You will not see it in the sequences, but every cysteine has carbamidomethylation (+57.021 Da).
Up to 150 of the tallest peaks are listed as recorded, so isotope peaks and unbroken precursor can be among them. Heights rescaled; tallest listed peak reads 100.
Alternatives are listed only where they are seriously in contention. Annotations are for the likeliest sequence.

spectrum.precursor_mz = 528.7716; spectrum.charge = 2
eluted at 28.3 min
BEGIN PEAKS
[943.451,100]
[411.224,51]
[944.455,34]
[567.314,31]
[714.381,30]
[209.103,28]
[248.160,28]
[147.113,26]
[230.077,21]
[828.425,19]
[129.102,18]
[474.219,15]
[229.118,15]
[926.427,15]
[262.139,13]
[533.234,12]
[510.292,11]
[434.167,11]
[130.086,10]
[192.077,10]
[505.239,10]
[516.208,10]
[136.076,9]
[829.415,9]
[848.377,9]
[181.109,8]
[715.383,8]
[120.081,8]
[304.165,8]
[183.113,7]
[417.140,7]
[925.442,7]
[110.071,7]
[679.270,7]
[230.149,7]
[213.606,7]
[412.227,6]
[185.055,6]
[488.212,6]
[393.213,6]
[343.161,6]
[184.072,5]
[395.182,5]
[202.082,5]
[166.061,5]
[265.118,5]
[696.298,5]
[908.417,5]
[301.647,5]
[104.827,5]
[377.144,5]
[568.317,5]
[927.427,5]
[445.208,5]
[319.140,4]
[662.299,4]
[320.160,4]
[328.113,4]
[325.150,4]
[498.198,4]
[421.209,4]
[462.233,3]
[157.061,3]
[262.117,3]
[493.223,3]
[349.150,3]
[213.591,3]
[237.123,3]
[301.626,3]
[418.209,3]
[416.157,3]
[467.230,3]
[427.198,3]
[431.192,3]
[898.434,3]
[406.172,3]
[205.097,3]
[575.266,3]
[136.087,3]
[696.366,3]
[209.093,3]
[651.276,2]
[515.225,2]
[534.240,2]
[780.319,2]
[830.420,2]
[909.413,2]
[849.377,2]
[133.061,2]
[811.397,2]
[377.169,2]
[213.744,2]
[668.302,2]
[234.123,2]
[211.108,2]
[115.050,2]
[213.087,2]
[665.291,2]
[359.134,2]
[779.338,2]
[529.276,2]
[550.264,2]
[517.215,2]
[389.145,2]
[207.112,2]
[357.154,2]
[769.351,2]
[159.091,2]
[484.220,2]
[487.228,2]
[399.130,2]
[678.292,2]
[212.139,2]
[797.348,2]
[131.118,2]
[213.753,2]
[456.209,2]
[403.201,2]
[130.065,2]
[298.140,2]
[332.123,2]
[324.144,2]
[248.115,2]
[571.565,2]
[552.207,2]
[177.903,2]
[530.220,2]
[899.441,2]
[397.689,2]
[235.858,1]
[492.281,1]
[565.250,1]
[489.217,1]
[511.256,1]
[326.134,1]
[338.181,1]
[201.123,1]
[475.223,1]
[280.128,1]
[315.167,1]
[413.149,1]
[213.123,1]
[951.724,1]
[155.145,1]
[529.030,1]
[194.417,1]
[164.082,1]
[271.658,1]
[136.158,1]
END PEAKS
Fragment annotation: 147.113 -> y1, 248.160 -> y2, 411.224 -> y3, 510.292 -> y4, 567.314 -> y5, 714.381 -> y6, 828.425 -> y7, 943.451 -> y8, 229.118 -> b2, 343.161 -> b3, 129.102 -> y1-H2O, 130.086 -> y1-NH3, 230.149 -> y2-H2O, 393.213 -> y3-H2O, 492.281 -> y4-H2O, 696.366 -> y6-H2O, 811.397 -> y7-NH3, 925.442 -> y8-H2O, 926.427 -> y8-NH3, 211.108 -> b2-H2O, 325.150 -> b3-H2O, 326.134 -> b3-NH3, 201.123 -> a2, 315.167 -> a3, 202.082 -> int(DN-CO), 205.097 -> int(FG), 230.077 -> int(DN), 234.123 -> int(NF-CO), 237.123 -> int(YT-CO), 262.117 -> int(NF), 265.118 -> int(YT), 304.165 -> int(FGV), 319.140 -> int(NFG), 320.160 -> int(GVY), 377.144 -> int(DNF), 418.209 -> int(NFGV), 421.209 -> int(GVYT), 434.167 -> int(DNFG), 467.230 -> int(FGVY), 120.081 -> immonium F, 136.076 -> immonium Y, 412.227 -> y3 M+1, 568.317 -> y5 M+1, 715.383 -> y6 M+1, 927.427 -> y8-NH3 M+1, 944.455 -> y8 M+1
Peptide candidates:
* IDNFGVYTK, 99%
Mods: none | Formula: C49H73N11O15 | Theoretical neutral mass: 1055.5288 Da | Mass error: -0.1 ppm | Cleavages seen: 8 of 8 | Source protein: Vitamin K-dependent protein C (XELAEV_18029874mg, A0A974HI22) | Protein positions: 408-416

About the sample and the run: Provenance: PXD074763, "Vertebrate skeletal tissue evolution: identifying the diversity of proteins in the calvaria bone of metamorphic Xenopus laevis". Sample source (organism): Xenopus laevis. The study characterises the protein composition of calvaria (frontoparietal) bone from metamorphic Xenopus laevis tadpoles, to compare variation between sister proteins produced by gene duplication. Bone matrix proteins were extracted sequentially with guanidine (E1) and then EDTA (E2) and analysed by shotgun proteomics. Proteins were cut into peptides with trypsin. Instrument: Q Exactive HF-X (fragmentation by HCD).